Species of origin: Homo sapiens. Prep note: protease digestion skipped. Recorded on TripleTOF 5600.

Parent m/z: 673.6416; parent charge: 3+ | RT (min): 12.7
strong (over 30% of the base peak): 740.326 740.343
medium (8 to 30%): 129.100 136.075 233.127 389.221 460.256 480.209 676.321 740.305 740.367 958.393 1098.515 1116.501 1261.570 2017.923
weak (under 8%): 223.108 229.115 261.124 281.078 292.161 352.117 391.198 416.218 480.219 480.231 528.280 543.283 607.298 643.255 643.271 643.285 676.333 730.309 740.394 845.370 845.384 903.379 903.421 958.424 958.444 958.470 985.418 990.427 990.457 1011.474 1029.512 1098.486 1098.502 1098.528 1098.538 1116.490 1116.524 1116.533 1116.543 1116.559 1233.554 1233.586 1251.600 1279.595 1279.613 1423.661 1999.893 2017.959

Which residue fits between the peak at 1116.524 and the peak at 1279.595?
The observed gap, 163.071, agrees with the residue mass of tyrosine (Y), 163.063.

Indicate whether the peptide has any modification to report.
Yes - oxidation on M17.

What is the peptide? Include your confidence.
IDNKGIDSDASYPYKAM[+15.9949]D - 99%

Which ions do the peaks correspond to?
136.075 imm. Y, 229.115 b2+, 281.078 y2+, 352.117 y3+, 389.221 internal-PYK, 416.218 y4-CH4SO+, 460.256 internal-PYKA, 480.209 y4+, 528.280 b5+, 607.298 internal-PYKAM[+15.9949], 643.271 y5+, 676.333 y6-CH4SO+, 740.326 y6+, 903.379 y7+, 958.444 b9+, 990.427 y8+, 1011.474 b10-H2O+, 1029.512 b10+, 1098.502 b11-H2O+, 1116.524 b11+, 1261.570 b12-H2O+, 1279.595 b12+